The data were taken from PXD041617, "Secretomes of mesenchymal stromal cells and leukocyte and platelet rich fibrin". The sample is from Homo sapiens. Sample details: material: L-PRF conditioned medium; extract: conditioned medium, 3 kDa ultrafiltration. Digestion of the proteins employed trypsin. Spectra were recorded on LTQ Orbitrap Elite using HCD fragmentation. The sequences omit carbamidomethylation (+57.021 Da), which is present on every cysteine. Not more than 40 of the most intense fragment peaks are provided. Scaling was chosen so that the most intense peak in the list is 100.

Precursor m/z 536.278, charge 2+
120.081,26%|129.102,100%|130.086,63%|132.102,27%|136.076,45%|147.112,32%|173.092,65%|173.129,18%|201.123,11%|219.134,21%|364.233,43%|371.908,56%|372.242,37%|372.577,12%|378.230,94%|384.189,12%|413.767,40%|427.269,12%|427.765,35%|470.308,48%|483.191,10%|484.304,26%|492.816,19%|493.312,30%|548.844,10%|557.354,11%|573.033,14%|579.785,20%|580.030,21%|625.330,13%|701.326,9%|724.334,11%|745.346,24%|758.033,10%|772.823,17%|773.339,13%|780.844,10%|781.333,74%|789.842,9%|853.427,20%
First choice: KTTFFGGNSI
P(correct): 0.75
Neutral mass: 1070.541 Da
Assignments: Imm-F 120.081, y1 132.102, y2-H2O 201.123, y2 219.134, b5 625.330, y7-NH3 724.334, b8 853.427